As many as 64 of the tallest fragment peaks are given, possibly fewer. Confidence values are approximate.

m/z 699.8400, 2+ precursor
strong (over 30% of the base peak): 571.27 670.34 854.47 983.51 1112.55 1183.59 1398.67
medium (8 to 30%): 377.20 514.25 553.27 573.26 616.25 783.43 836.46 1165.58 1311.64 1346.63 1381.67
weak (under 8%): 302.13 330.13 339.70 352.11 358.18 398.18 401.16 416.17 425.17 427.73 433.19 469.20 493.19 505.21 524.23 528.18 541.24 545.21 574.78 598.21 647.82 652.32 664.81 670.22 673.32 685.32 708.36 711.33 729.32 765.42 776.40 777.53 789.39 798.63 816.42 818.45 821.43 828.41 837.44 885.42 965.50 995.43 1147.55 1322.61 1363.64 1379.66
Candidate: SQAEEAIVGHTEK, very strong
Modified residues: none
Formula: C58H95N17O23
Theoretical neutral mass: 1397.6787 Da
Error: -9.4 ppm
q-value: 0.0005
Species: Rattus norvegicus
Measured neutral mass: 1397.665 Da
Residues whose order the peaks leave open: T11-K13
What each peak is:
precursor: 1398.67
y(11): 1183.59
y(8): 854.47
y(9): 983.51
y(6): 670.34
y(10): 1112.55
y(5): 571.27
y(7): 783.43
b(6): 616.25
y(3): 377.20
y(5)-H2O: 553.27
y(12): 1311.64
y(4): 514.25
y(8)-H2O: 836.46
y(11)-H2O: 1165.58
b(4)-H2O: 398.18
b(5): 545.21
b(7): 729.32
AEE internal: 330.13
y(9)-H2O: 965.50
b(4): 416.17
b(7)-H2O: 711.33
b(8): 828.41
y(12)-NH3++: 647.82
AEEA internal: 401.16
y(7)-H2O: 765.42
b(9): 885.42
y(6)-H2O: 652.32
y(8)++: 427.73
y(8)-NH3: 837.44
b(5)-NH3: 528.18

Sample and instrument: The sample comes from Rattus norvegicus. Conditions of this sample: material: striatal slice releasate; extract: C18 microbead capture. No protease was used to prepare these peptides. The instrument in this experiment was timsTOF Pro 2.